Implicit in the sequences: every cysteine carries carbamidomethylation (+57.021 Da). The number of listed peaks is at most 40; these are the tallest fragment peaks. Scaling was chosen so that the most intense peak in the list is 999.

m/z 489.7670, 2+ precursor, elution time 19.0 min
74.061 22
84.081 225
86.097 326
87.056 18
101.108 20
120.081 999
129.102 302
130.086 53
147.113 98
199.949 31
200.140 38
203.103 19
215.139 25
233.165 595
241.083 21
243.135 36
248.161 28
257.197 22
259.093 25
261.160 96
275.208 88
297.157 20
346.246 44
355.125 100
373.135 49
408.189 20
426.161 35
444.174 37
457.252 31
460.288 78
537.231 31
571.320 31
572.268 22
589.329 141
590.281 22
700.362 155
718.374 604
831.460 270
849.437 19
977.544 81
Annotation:
mz,ion
147.113,y1
275.208,y2
346.246,y3
460.288,y4
589.329,y5
718.374,y6
831.460,y7
261.160,b2
129.102,y1-H2O
130.086,y1-NH3
257.197,y2-H2O
571.320,y5-H2O
700.362,y6-H2O
233.165,a2
200.140,AK internal
215.139,LE-CO internal
241.083,EE-H2O internal
243.135,LE internal
259.093,EE internal
355.125,EEN-H2O internal
373.135,EEN internal
444.174,EENA internal
84.081,imm(K-NH3)
86.097,imm(L/I)
87.056,imm(N)
101.108,imm(K)
120.081,imm(F)
Best hit: FLEENAKK
Chance of being right: 99%
Theoretical neutral mass: 977.5182 Da | Precursor mass error: +1.3 ppm | Bond coverage: 7 of 7 | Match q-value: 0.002 | Measured neutral mass: 977.519 Da | Order not shown by the fragments: none

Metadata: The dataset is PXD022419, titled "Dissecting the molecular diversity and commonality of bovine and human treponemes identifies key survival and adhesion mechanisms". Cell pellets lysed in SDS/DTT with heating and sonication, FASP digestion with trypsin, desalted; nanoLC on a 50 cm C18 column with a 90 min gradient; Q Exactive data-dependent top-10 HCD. Conditions of this sample: organism: Treponema phagedenis; material: cell pellet. The enzyme used for digestion was trypsin. Data acquired on Q Exactive.